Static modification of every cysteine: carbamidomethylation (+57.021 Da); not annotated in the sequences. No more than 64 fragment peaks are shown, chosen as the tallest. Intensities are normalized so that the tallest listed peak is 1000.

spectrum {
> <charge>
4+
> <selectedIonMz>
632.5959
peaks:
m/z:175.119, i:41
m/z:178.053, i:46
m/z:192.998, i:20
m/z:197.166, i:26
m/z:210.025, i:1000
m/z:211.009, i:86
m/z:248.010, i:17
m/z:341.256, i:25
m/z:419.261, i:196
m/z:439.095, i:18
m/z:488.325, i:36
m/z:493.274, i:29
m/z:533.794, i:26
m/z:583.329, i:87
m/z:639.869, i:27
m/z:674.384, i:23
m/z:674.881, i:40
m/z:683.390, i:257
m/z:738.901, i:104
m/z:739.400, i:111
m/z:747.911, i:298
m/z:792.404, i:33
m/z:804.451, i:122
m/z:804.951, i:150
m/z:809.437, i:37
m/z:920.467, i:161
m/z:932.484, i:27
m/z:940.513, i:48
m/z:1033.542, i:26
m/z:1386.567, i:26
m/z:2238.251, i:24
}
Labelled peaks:
m/z 175.119: y1
m/z 419.261: y6²⁺
m/z 533.794: y8²⁺
m/z 583.329: y9²⁺
m/z 639.869: y10²⁺
m/z 683.390: y11²⁺
m/z 747.911: y12²⁺
m/z 804.451: y13²⁺
m/z 940.513: y16²⁺
m/z 341.256: b3
m/z 488.325: b4
m/z 792.404: b7
m/z 920.467: b8
m/z 1033.542: b9
m/z 674.384: y11-H2O²⁺
m/z 674.881: y11-NH3²⁺
m/z 738.901: y12-H2O²⁺
m/z 739.400: y12-NH3²⁺
m/z 804.951: y13²⁺ isotope
Proposed sequence: KVLFCSGQIESIVNDHRQKLR - 99%
Elemental formula: C109H183N35O32S
Theoretical neutral mass: 2526.3489 Da
Share of listed intensity explained: 57%
Bond coverage: 12 of 20
Precursor neutral mass: 2526.354 Da

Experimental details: The study covers Leishmania tarentolae and Trypanosoma cruzi cruzi. The experiment used Q Exactive as its mass spectrometer.